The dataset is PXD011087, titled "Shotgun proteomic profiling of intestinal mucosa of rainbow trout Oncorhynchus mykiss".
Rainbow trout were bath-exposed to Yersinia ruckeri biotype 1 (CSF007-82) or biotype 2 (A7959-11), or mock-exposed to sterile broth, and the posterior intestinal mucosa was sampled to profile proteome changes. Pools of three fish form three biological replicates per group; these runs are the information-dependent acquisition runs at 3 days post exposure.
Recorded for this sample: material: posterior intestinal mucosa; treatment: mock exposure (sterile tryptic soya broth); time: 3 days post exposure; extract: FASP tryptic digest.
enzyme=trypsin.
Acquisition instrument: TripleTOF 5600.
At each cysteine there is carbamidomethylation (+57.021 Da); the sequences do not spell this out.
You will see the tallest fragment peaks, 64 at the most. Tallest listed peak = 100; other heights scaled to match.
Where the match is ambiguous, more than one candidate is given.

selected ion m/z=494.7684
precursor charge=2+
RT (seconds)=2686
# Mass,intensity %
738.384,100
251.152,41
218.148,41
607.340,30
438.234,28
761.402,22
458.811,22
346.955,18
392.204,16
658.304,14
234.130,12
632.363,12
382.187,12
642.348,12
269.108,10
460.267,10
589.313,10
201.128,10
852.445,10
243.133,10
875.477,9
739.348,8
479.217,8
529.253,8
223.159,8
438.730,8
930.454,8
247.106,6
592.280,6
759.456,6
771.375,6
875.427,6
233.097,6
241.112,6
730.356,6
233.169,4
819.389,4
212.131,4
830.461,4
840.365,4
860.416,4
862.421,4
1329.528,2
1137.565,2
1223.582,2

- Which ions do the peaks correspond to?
  218.148,y2
223.159,a2
243.133,int(LE)
251.152,b2
382.187,b3
438.234,y7 2+
460.267,y4
529.253,b4
607.340,y5
642.348,b5
738.384,y6
771.375,b6
875.427,y7

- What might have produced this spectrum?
  IHMFLEAK
Match probability: 0.99
Competing matches: none in contention

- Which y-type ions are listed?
  y2, y4, y5, y6 and y7.

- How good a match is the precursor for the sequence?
  A theoretical m/z of 494.7679 puts the error at +1.1 ppm.

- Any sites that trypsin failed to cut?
  Zero.

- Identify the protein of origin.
  IF rod domain-containing protein (GSONMT00073542001, A0A060WEJ3), residues 106 to 113 (shared; other genes: 2).